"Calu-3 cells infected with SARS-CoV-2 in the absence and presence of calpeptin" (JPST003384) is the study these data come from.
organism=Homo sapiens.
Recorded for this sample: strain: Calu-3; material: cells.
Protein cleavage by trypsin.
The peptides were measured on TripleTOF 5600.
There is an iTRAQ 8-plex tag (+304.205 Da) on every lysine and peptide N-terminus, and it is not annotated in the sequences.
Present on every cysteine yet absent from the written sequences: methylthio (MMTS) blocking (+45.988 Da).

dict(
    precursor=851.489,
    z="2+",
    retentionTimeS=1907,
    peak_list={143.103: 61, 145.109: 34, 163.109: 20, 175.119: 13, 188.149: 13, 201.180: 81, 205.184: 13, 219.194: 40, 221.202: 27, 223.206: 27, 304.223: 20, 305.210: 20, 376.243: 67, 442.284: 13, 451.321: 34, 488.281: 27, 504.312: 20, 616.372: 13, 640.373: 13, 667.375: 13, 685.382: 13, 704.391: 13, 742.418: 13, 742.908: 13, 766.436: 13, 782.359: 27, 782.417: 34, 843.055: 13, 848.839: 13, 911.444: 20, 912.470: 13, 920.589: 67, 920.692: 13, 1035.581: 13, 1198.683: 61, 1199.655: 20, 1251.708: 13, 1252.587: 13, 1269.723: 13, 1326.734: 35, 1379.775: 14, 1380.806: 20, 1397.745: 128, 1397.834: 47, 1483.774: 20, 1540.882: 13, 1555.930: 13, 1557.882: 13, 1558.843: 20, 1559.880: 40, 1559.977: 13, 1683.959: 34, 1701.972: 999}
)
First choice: AQYDELARK (good)
Modified residues: only the fixed ones; Chemical formula: C61[13C]14H124N20[15N]2O22; Bonds covered: 6 of 8; Measured neutral mass: 1700.963 Da
Fragment ions:
mz,ion
451.321,y1
504.312,b2
667.375,b3
911.444,b5
920.589,y5
1198.683,y7
1326.734,y8